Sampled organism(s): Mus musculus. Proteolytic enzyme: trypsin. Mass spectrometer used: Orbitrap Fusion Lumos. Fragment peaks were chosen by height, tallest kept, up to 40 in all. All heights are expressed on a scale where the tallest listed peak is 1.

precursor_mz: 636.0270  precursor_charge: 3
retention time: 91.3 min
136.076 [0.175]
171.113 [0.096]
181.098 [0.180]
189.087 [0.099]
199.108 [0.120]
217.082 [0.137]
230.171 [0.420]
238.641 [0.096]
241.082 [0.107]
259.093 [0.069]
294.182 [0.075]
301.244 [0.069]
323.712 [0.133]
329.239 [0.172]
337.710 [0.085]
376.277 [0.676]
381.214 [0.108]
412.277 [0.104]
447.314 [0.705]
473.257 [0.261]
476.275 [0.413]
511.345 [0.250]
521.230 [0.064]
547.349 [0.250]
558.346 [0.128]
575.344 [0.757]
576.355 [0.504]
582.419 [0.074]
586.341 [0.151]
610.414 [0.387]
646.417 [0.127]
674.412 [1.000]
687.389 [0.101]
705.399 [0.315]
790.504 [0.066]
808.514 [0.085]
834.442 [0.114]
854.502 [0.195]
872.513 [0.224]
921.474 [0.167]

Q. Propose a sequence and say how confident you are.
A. (+229.16)-VM(+15.99)VVPTLSEEEAK(+229.16) [99%]

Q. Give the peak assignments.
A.
  171.113 int(PT-CO)
  181.098 int(PT-H2O)
  189.087 int(SE-CO)
  199.108 int(PT)
  217.082 int(SE)
  230.171 whole tag
  241.082 int(EE-H2O)
  259.093 int(EE)
  301.244 a1
  329.239 b1
  376.277 y1
  412.277 b2-CH4SO
  447.314 y2
  476.275 b2
  511.345 b3-CH4SO
  547.349 a3
  558.346 y3-H2O
  575.344 b3
  576.355 y3
  610.414 b4-CH4SO
  646.417 a4
  674.412 b4
  687.389 y4-H2O
  705.399 y4
  808.514 b6-CH4SO
  834.442 y5
  854.502 b6-H2O
  872.513 b6
  921.474 y6